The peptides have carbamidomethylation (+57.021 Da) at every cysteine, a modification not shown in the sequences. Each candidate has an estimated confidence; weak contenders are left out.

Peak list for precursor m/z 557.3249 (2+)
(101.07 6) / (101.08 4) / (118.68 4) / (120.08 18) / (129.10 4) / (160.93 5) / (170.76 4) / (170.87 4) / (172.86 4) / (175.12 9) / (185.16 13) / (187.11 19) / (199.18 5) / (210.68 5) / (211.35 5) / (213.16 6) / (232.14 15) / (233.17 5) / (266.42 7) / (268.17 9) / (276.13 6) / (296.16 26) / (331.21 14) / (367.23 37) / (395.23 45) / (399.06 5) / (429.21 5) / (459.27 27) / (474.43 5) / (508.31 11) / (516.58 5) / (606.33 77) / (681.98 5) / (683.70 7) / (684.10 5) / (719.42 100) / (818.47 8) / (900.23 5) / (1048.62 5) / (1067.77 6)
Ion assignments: 175.12 = y1 +R; 232.14 = y2 +G; 331.21 = y3 +V; 459.27 = y4 +Q; 606.33 = y5 +F; 719.42 = y6 +L; 296.16 = b3 +(pyro)-QAL; 395.23 = b4 +V; 508.31 = b5 +L; 268.17 = a3; 367.23 = a4; 185.16 = internal LV-CO; 213.16 = internal LV; 276.13 = internal FQ; 101.07 = immonium Q; 120.08 = immonium F
Hits:
1) (pyro)-QALVLFQVGR - 0.99
Modified residues: cyclisation to pyroglutamate on the N-terminus; Molecular formula: C52H84N14O13; Calculated monoisotopic mass: 1112.6342 Da; Error: +0.9 ppm; Matched intensity: 76%; Bond coverage: 7 of 9; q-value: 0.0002; Measured neutral mass: 1112.635 Da

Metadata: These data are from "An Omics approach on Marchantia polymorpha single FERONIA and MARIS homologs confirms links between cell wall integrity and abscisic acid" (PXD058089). Sample from Marchantia polymorpha. The sample: run type: fraction series; material: thallus with rhizoids; pooled conditions: Tak-1, Tak-2, Mpfer-1, Mpmri-1; extract: strong cation exchange fractionation; fraction: SCX fraction 5. Peptides were produced with trypsin as the protease. MS/MS on Q Exactive Plus, fragmentation by HCD.